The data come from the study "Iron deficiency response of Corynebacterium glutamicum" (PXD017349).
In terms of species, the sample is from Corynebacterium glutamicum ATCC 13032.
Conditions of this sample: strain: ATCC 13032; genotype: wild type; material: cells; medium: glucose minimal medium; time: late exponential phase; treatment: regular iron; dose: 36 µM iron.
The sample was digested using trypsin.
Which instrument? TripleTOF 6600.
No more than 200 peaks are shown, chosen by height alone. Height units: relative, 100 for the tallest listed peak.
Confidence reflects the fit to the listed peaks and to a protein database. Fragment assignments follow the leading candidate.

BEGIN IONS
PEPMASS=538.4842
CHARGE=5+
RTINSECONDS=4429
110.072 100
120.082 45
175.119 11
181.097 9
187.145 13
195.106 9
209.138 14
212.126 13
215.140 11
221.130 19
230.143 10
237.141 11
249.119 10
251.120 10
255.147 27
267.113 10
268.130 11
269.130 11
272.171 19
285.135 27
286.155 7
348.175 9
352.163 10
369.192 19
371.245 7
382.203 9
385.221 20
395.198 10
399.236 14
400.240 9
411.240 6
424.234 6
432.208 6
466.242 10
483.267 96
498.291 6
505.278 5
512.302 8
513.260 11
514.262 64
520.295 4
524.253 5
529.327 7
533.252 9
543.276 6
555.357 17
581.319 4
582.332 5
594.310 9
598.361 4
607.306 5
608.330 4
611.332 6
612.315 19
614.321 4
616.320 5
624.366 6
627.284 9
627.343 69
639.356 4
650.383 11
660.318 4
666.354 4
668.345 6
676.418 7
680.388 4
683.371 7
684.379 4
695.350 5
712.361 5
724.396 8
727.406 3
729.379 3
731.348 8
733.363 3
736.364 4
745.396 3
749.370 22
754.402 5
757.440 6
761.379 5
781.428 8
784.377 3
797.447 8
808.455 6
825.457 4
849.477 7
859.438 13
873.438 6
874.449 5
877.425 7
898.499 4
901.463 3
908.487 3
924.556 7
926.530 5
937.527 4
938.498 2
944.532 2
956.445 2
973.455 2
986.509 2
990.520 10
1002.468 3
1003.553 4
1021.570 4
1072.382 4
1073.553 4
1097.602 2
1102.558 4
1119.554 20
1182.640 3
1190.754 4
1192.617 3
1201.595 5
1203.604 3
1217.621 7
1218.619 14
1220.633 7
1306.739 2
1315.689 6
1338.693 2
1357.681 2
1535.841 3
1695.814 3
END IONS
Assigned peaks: 110.072 immonium H, 120.082 immonium F, 175.119 y1, 215.140 a2, 255.147 y2-NH3, 272.171 y2, 285.135 internal FH, 369.192 y3-NH3, 371.245 a3, 382.203 b3-NH3, 385.221 internal RLD, 399.236 b3, 466.242 y4-NH3, 483.267 y4, 514.262 internal ERLD, 520.295 b9++, 533.252 internal TFFH, 594.310 y5-H2O, 612.315 y5, 627.343 b5, 724.396 b6, 731.348 y6-H2O, 749.370 y6, 797.447 a7, 825.457 b7, 877.425 y7, 990.520 y8, 1021.570 b9-H2O, 1119.554 y9, 1201.595 y10-NH3, 1218.619 y10, 1315.689 b11-H2O
Match: IERLDPTLTFFHVELQHEPNPR
Conf.: 99%
PTMs: none
Formula: C122H186N34O35
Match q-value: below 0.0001
From protein: Ribosome hibernation promoting factor (hpf, Q8NSB7)
Protein positions: 40-61
Species: Corynebacterium glutamicum
Neutral mass: 2687.385 Da